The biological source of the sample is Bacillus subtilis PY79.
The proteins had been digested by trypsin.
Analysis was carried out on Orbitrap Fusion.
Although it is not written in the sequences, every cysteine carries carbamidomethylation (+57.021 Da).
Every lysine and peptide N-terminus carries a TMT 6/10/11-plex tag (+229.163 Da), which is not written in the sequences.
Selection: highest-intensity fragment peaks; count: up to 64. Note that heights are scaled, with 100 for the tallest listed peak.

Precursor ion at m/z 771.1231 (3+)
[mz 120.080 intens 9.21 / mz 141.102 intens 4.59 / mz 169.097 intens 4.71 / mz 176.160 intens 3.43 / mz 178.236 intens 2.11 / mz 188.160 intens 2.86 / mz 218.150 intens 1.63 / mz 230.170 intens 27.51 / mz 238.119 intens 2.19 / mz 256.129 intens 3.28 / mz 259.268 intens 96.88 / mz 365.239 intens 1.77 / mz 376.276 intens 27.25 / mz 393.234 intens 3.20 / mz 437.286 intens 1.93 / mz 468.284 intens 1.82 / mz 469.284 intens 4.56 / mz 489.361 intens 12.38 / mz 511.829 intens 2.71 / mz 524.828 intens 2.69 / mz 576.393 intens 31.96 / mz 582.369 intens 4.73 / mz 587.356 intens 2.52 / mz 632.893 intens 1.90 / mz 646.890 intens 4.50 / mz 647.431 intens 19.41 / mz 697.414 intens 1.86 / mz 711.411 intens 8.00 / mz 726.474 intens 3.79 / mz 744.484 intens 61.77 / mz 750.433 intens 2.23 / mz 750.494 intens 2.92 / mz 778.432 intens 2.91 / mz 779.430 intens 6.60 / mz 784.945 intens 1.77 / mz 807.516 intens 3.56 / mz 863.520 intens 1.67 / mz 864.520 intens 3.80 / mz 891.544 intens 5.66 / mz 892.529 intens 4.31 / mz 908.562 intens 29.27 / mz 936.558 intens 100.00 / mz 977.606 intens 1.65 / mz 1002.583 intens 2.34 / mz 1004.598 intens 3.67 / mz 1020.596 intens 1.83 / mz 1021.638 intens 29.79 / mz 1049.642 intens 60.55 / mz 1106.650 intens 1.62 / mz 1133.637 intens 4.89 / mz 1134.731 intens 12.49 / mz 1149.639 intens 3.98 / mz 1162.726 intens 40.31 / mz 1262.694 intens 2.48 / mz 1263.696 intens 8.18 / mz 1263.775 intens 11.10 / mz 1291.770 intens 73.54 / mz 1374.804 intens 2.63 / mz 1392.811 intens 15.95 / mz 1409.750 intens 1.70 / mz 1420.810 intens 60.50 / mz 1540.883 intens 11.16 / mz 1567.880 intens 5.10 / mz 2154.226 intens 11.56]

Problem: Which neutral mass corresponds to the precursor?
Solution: Applying (m/z − 1.00728) × 3 yields 2310.347 Da.

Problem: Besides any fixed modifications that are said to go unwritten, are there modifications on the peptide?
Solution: No, nothing to report.

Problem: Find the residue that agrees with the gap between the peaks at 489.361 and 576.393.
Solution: That is a gap of 87.032, so it matches serine (S) (residue mass 87.032).

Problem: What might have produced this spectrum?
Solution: {"YKGEIIEEFPASLK": 0.99}

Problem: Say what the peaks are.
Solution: 936.558 is b4; 1291.770 is b7; 744.484 is y5; 1049.642 is b5; 1420.810 is b8; 1162.726 is b6; 576.393 is y3; 908.562 is a4; 230.170 is cleaved tag; 376.276 is y1; 647.431 is y4; 1392.811 is a8; 1134.731 is a6; 489.361 is y2; 1263.775 is a7; 120.080 is imm F; 891.544 is y6; 1567.880 is b9; 169.097 is int(PA); 141.102 is int(PA-CO); 1149.639 is y8; 726.474 is y5-H2O; 807.516 is b3; 256.129 is int(PAS); 393.234 is b1; 750.494 is b2; 1002.583 is y7-H2O; 238.119 is int(PAS-H2O); 1020.596 is y7; 365.239 is a1

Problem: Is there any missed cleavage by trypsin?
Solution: 1 missed, following K2.

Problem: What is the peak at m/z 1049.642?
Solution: m/z 1049.642 = b5; the first 5 residues (YKGEI), charge 1+.

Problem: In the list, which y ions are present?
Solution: y1, y2, y3, y4, y5, y6, y7 and y8.